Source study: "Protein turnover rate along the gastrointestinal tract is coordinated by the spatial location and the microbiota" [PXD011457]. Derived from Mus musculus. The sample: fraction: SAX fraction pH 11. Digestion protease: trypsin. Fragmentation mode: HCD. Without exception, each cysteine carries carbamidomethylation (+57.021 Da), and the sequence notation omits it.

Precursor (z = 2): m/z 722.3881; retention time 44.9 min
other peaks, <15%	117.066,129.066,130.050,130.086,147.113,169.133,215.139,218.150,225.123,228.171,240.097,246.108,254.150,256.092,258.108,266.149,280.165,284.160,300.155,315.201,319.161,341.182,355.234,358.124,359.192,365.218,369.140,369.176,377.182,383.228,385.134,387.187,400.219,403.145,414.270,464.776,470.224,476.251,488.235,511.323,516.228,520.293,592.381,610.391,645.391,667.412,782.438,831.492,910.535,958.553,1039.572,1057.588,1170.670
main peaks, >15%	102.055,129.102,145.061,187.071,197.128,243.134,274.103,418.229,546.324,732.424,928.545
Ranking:
#1 SGEIEPVSVKVGDK: 0.99
Modifications: none
Molecular formula: C62H106N16O23
Monoisotopic mass: 1442.7617 Da
Precursor mass error: -0.0 ppm
Share of listed intensity explained: 84%
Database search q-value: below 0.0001
Order taken from the database: S1-G2, G12-D13
What each peak is:
mz,ion
102.06,E immonium
117.07,a2
129.10,y1-H2O
130.09,y1-NH3
145.06,b2
147.11,y1
169.13,internal-PV-CO
187.07,internal-GE
197.13,internal-PV
215.14,internal-EI-CO
225.12,internal-EI-H2O
228.17,internal-VK
243.13,internal-EI
246.11,a3
256.09,b3-H2O
266.15,internal-PVS-H2O
274.10,b3
284.16,internal-PVS
300.16,internal-GEI
315.20,internal-SVK
319.16,y3
359.19,a4
369.18,b4-H2O
383.23,internal-PVSV
387.19,b4
400.22,y4-H2O
414.27,internal-VSVK
418.23,y4
464.78,y9 2+
488.24,a5
511.32,internal-PVSVK
516.23,b5
520.29,y10-H2O 2+
546.32,y5
610.39,internal-PVSVKV
645.39,y6
732.42,y7
831.49,y8
910.54,y9-H2O
928.55,y9
1039.57,y10-H2O
1057.59,y10
1170.67,y11